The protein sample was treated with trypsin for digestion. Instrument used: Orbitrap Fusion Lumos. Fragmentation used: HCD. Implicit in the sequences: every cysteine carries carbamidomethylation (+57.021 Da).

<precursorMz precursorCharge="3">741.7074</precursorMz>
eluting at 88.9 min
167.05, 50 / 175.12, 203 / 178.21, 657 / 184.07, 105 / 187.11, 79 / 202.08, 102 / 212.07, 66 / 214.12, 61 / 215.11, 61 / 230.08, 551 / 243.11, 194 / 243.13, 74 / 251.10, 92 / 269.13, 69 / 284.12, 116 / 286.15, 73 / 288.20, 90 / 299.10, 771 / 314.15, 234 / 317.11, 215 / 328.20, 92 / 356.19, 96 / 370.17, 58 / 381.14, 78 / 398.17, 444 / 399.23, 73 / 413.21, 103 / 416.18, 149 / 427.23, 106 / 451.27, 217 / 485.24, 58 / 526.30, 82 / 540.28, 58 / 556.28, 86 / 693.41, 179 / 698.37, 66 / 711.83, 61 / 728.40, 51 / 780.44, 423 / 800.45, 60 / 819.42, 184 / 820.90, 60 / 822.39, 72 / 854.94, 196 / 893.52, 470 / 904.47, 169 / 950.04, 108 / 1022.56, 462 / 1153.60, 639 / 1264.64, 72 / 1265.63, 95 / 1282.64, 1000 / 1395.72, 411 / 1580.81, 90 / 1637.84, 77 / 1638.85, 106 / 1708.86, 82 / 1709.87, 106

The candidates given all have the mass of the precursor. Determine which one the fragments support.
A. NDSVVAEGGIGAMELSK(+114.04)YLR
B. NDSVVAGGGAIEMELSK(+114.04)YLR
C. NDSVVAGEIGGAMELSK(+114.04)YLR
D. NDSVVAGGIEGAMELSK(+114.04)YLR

Answer: B (NDSVVAGGGAIEMELSK(+114.04)YLR). Matched b and y ions: 16 for A, 20 for B, 17 for C and 17 for D.

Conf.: high, 99%
Identified fragments: y1 at 175.12, internal SV at 187.11, a2 at 202.08, b2-H2O at 212.07, b2 at 230.08, internal AGGG at 243.11, internal IE at 243.13, y2 at 288.20, b3-H2O at 299.10, b3 at 317.11, b4-H2O at 398.17, b4 at 416.18, y3 at 451.27, y4 at 693.41, y10^2 at 698.37, y5 at 780.44, y14^2 at 819.42, y15^2 at 854.94, y6 at 893.52, y16^2 at 904.47, y7 at 1022.56, y8 at 1153.60, y9-H2O at 1264.64, y9-H2O 13C at 1265.63, y9 at 1282.64, y10 at 1395.72, y13 at 1580.81, y14 at 1637.84, y14 13C at 1638.85, y15 at 1708.86, y15 13C at 1709.87